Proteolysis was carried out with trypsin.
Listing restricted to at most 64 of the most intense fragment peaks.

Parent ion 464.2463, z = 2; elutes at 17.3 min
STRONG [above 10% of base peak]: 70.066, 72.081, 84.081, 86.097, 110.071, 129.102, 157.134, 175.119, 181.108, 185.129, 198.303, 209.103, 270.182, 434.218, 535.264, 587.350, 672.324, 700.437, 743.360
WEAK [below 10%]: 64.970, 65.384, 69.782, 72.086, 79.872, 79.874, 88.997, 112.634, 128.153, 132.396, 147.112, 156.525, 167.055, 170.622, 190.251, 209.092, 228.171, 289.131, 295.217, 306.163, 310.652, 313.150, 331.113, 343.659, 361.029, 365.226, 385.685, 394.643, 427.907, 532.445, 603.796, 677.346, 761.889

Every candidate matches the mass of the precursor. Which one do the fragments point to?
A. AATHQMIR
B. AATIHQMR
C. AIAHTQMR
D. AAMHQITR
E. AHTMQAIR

The answer is AIAHTQMR, option C. Number of matched b and y ions: 1 for A, 3 for B, 7 for C, 1 for D and 2 for E.

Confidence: secure
Assigned peaks:
L/I immonium: 86.097
H immonium: 110.071
a2: 157.134
y1: 175.119
int(AH-CO): 181.108
b2: 185.129
int(AH): 209.103
a3: 228.171
y2-NH3: 289.131
y2: 306.163
y3: 434.218
y4: 535.264
y5: 672.324
y6: 743.360